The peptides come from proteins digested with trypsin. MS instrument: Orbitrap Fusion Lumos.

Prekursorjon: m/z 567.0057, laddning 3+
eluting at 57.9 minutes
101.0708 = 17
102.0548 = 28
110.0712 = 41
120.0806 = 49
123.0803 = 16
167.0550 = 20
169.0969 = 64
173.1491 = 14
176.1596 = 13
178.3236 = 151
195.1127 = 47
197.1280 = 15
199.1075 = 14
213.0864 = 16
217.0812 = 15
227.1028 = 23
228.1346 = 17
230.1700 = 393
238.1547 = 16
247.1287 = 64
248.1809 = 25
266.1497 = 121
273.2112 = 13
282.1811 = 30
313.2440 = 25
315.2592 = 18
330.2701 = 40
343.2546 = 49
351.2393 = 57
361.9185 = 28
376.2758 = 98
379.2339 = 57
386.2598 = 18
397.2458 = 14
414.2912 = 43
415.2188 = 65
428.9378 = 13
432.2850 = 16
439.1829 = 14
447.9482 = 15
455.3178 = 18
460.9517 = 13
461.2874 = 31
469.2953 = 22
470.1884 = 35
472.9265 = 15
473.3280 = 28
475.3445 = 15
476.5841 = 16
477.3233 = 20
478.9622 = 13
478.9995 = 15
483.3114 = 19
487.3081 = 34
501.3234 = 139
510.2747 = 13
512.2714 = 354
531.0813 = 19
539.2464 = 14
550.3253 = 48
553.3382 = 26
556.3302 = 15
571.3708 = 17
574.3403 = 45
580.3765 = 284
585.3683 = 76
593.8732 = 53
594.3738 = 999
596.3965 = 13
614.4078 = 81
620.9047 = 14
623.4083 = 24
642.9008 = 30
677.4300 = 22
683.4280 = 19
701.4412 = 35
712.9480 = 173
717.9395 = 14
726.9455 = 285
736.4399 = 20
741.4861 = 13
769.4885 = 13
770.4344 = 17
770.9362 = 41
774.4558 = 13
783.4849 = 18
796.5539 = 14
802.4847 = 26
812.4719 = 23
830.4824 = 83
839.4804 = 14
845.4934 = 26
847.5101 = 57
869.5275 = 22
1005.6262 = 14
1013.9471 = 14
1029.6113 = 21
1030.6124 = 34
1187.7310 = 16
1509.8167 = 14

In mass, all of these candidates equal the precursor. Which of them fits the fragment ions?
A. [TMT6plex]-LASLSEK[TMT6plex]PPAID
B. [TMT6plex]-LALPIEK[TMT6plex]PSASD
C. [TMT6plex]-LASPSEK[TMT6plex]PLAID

Choose A, [TMT6plex]-LASLSEK[TMT6plex]PPAID.

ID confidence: 0.99
Fragment annotation: y2 +ID 247.13, y4 +PA 415.22, y5 +P 512.27, y6 +K[TMT6plex] 869.53, b1 +[TMT6plex]-L 343.25, b2 +A 414.29, b3 +S 501.32, b4 +L 614.41, b5 +S 701.44, b6 +E 830.48, b7 +K[TMT6plex] 1187.73, b7++ 594.37, b8++ +P 642.90, b10++ +PA 726.95, b11++ +I 783.48, b3-H2O 483.31, b4-H2O 596.40, b5-H2O 683.43, b6-H2O 812.47, b7-H2O++ 585.37, b10-H2O++ 717.94, a1 315.26, a3 473.33, a6 802.48, internal PA 169.10, internal PP 195.11, internal SE 217.08, internal PPA 266.15, internal PAI 282.18, internal PPAI 379.23, internal K[TMT6plex]P 455.32, internal EK[TMT6plex]-H2O 469.30, internal EK[TMT6plex] 487.31, internal SEK[TMT6plex]-H2O 556.33, internal SEK[TMT6plex] 574.34, internal K[TMT6plex]PPA 623.41, imm E 102.05, intact tag 230.17